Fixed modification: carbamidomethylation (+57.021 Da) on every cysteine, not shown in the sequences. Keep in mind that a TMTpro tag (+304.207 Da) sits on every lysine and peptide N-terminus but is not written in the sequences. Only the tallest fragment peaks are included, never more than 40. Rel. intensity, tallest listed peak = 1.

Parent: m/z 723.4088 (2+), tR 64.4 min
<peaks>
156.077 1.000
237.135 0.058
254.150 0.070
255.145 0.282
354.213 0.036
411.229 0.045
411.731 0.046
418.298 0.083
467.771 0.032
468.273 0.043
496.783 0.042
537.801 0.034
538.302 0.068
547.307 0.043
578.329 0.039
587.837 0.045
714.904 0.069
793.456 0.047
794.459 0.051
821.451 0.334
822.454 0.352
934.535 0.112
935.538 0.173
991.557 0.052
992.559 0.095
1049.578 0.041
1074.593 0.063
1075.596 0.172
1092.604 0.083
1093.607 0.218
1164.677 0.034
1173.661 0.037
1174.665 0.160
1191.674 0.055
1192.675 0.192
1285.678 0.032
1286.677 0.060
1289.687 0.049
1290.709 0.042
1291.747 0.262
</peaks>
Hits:
1) LCSGVLGTVVH (prob. 99%)
Calculated mass: 1444.8033 Da
Matched intensity: 55%
Cleavages seen: 8 of 10
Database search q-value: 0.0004
Protein: Mitochondrial carrier homolog 2 (Mtch2, Q791V5)
Residues: 78-88
Protein's organism: Mus musculus
Measured neutral mass: 1444.803 Da
Assignments:
* 156.077 = y1
* 237.135 = y2-H2O
* 255.145 = y2
* 354.213 = y3
* 418.298 = b1
* 578.329 = b2
* 793.456 = a5
* 821.451 = b5
* 822.454 = b5 13C
* 934.535 = b6
* 991.557 = b7
* 1074.593 = b8-H2O
* 1092.604 = b8
* 1173.661 = b9-H2O
* 1191.674 = b9

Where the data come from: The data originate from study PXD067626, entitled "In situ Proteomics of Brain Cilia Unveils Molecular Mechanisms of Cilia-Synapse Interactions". Sampled organism(s): Mus musculus. Experimental condition: extract: streptavidin-enriched biotinylated proteins; fraction: fraction 8. Enzymatic digestion was performed using trypsin. Precursor fragmentation: HCD.